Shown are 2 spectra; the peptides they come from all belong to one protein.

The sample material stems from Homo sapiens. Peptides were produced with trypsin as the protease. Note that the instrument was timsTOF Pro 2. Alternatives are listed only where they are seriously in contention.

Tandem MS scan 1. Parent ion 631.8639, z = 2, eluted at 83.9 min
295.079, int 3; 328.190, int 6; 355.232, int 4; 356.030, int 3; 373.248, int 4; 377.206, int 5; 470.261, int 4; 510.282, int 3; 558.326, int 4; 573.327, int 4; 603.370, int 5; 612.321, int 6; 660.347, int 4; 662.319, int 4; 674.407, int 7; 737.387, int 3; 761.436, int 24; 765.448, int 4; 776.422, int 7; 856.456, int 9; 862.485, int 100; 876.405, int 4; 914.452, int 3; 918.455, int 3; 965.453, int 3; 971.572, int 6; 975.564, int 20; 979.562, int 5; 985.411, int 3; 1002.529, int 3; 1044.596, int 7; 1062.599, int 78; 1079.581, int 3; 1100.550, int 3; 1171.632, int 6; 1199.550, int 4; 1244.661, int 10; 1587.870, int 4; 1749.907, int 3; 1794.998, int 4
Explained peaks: y3 (377.206), y5 (603.370), b7 (660.347), y6 (674.407), y7 (761.436), y8 (862.485), y9 (975.564), y10-H2O (1044.596), y10 (1062.599)
ID: SISITSALLTEK - almost certain

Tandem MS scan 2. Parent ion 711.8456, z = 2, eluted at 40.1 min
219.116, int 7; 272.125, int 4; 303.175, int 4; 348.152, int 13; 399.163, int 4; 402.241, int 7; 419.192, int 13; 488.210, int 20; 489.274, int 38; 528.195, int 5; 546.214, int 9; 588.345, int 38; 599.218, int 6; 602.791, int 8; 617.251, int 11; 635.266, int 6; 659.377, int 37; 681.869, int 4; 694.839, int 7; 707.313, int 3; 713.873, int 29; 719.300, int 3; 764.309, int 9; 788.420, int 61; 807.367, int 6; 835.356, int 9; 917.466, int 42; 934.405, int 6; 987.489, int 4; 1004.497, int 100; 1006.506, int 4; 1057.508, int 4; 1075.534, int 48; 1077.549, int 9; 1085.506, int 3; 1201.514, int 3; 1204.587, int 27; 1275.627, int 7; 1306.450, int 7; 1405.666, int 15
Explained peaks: b2 (219.116), internal-AEA (272.125), y2 (303.175), b3 (348.152), y3 (402.241), b4 (419.192), b5-H2O (488.210), y4 (489.274), y5 (588.345), y11++ (602.791), b6-H2O (617.251), b6 (635.266), y6 (659.377), b7 (764.309), y7 (788.420), b8 (835.356), y8 (917.466), b9 (934.405), y9-NH3 (987.489), y9 (1004.497), y10-H2O (1057.508), y10 (1075.534), y11 (1204.587), y12 (1275.627)
ID: FAEASEEAVSVQR - almost certain

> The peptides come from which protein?
CAP-Gly domain-containing linker protein 1 (CLIP1, P30622).

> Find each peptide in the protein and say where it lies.
FAEASEEAVSVQR (860-872), SISITSALLTEK (1234-1245).

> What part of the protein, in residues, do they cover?
Sequence coverage is 2% (25 of 1438 residues).